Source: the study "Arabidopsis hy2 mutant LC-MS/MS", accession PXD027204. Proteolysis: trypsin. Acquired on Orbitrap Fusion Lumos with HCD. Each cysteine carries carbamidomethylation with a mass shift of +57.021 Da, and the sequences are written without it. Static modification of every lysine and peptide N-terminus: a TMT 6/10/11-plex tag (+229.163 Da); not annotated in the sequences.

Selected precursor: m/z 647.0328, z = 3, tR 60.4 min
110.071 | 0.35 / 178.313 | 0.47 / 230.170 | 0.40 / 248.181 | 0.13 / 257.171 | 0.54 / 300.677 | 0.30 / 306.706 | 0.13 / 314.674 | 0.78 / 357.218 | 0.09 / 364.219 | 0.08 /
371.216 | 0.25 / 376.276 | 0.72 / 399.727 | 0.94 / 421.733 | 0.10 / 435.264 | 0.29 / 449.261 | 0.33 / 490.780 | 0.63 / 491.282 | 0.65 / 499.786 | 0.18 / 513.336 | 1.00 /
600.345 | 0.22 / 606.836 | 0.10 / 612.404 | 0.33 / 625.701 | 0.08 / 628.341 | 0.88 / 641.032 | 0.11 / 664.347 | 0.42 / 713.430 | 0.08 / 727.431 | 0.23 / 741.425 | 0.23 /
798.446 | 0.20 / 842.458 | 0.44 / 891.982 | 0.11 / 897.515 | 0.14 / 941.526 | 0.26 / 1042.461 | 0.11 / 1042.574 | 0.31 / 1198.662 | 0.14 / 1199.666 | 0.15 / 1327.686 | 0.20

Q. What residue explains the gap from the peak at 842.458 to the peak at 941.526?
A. Peak-to-peak difference 99.068; matches valine (V), residue mass 99.068.

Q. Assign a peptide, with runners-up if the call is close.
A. GFGHIGVTVDDVHK
Certainty: 99%

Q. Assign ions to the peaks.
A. 513.336 -> y2 | 399.727 -> b6++ | 628.341 -> b4 | 314.674 -> b4++ | 376.276 -> y1 | 491.282 -> b3 | 490.780 -> b8-H2O++ | 257.171 -> y2++ | 842.458 -> y5 | 664.347 -> b11++ | 230.170 -> cleaved tag | 110.071 -> imm(H) | 612.404 -> y3 | 449.261 -> b7++ | 1042.574 -> y7 | 941.526 -> y6 | 371.216 -> b5++ | 727.431 -> y4 | 741.425 -> b5 | 600.345 -> a4 | 798.446 -> b6 | 1327.686 -> b11 | 499.786 -> b8++ | 1199.666 -> y9 isotope | 897.515 -> b7 | 1198.662 -> y9 | 306.706 -> y3++ | 641.032 -> precursor-H2O+++ | 606.836 -> b10++ | 421.733 -> y5++ | 713.430 -> a5 | 364.219 -> y4++

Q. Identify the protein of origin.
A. Lactoylglutathione lyase (At1g08110, Q8H0V3), residues 121 to 134 (not unique: other genes encoding it, 3).